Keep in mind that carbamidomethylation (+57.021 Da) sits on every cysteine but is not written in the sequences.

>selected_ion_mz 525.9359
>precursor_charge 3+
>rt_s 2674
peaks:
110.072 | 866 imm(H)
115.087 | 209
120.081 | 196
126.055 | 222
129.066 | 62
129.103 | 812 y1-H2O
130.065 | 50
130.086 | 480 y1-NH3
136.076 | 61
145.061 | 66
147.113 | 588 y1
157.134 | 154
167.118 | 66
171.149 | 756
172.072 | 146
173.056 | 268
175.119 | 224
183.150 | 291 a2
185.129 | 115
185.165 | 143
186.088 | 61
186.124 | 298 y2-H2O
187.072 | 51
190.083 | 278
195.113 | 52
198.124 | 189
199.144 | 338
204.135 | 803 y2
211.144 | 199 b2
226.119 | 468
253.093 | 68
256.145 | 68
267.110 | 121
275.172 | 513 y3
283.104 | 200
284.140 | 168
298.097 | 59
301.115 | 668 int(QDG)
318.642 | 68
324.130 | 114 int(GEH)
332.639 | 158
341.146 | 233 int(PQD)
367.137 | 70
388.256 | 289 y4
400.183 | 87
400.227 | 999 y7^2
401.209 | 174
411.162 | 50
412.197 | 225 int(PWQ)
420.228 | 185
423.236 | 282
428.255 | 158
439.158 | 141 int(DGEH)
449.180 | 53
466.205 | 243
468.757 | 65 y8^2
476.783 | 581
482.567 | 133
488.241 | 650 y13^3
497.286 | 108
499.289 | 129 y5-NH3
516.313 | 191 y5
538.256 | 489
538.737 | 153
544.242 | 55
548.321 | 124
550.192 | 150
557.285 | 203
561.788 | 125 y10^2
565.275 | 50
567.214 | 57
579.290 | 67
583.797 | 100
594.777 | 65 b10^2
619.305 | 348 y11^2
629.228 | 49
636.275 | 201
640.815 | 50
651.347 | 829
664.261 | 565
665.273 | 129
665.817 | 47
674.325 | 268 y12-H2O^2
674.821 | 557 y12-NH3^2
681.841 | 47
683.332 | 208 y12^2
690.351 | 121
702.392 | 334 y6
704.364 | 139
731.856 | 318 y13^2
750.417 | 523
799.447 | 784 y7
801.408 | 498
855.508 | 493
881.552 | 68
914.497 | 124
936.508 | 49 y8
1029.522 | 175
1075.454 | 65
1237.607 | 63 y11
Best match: LPQDGEHPWQIAGK, 0.99
Mods: none | Formula: C71H106N20O21 | Bond coverage: 12 of 13 | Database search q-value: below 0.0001 | Taxon: Paracoccus denitrificans | Measured neutral mass: 1574.786 Da | Order not fixed by the main ion series: G5-E6

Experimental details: The sample comes from Paracoccus denitrificans PD1222. Sample conditions: strain: PD1222; material: cells; time: mid-exponential phase; extract: SDS lysate, tryptic peptides (SP3). Protease for the digest: trypsin. The mass spectrometer was Q Exactive.